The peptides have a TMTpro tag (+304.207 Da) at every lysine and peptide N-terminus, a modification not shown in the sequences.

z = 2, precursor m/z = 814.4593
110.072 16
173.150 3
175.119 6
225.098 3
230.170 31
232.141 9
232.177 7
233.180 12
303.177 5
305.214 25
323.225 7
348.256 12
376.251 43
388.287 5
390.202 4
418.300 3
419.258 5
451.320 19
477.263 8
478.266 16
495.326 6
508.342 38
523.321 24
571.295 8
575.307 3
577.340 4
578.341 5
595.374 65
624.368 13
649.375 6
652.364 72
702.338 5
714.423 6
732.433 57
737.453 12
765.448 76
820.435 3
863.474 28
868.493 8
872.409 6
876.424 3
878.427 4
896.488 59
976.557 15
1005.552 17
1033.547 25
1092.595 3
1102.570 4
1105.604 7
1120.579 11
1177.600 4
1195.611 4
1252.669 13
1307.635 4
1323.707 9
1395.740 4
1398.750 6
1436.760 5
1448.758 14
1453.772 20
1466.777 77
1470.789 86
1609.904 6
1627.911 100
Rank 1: AFELMHSGK
Est. probability: 99%
Elemental formula: C61[13C]14H120N14[15N]4O19S | Precursor mass error: -0.5 ppm | Explained intensity: 67% | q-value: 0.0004 | From protein: Alcohol dehydrogenase class-3 (ADH5, P11766) | Protein positions: 358-366 | Protein's organism: Homo sapiens | Neutral mass: 1626.904 Da
Annotated peaks: 110.072 is imm H, 225.098 is int(HS), 305.214 is intact tag, 348.256 is a1, 376.251 is b1, 390.202 is int(FEL), 451.320 is y1, 495.326 is a2, 508.342 is y2, 523.321 is b2, 578.341 is y3-NH3, 595.374 is y3, 624.368 is a3, 652.364 is b3, 714.423 is y4-H2O, 732.433 is y4, 737.453 is a4, 765.448 is b4, 863.474 is y5, 868.493 is a5, 896.488 is b5, 976.557 is y6, 1005.552 is a6, 1033.547 is b6, 1102.570 is b7-H2O, 1105.604 is y7, 1120.579 is b7, 1177.600 is b8, 1252.669 is y8, 1627.911 is parent

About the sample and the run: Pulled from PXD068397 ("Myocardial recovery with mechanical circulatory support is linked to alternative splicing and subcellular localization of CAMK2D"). The sample analysed here came from Homo sapiens. The digestion used trypsin. Tandem mass spectra were obtained on Q Exactive HF-X. Processing: isotope clusters collapsed and converted to charge 1; other peaks left as measured.